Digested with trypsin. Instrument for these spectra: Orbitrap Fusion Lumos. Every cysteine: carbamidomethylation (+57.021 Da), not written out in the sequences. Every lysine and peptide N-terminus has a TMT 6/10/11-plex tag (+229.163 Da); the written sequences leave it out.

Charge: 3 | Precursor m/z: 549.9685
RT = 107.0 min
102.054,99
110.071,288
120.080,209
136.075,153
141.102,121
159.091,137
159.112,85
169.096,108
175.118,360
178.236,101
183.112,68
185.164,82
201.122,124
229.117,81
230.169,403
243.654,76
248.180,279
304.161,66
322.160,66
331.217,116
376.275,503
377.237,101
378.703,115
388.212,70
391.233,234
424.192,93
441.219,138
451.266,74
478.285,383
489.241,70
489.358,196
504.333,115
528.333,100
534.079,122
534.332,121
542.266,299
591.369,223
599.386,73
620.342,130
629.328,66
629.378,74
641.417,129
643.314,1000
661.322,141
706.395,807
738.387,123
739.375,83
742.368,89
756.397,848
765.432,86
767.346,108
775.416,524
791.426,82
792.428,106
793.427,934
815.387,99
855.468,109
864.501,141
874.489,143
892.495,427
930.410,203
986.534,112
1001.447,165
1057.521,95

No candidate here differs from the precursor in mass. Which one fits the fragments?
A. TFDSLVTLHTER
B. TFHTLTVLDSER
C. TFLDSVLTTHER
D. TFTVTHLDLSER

C: TFLDSVLTTHER.

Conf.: 99%
Peak assignments: 102.054 immonium E | 110.071 immonium H | 120.080 immonium F | 175.118 y1 | 201.122 internal LD-CO | 229.117 internal LD | 230.169 intact tag | 304.161 y2 | 322.160 y5++ | 331.217 b1 | 378.703 y6++ | 424.192 y3-NH3 | 441.219 y3 | 478.285 b2 | 542.266 y4 | 591.369 b3 | 643.314 y5 | 706.395 b4 | 738.387 y6-H2O | 739.375 y6-NH3 | 756.397 y6 | 765.432 a5 | 775.416 b5-H2O | 793.427 b5 | 855.468 y7 | 864.501 a6 | 874.489 b6-H2O | 892.495 b6 | 1057.521 y9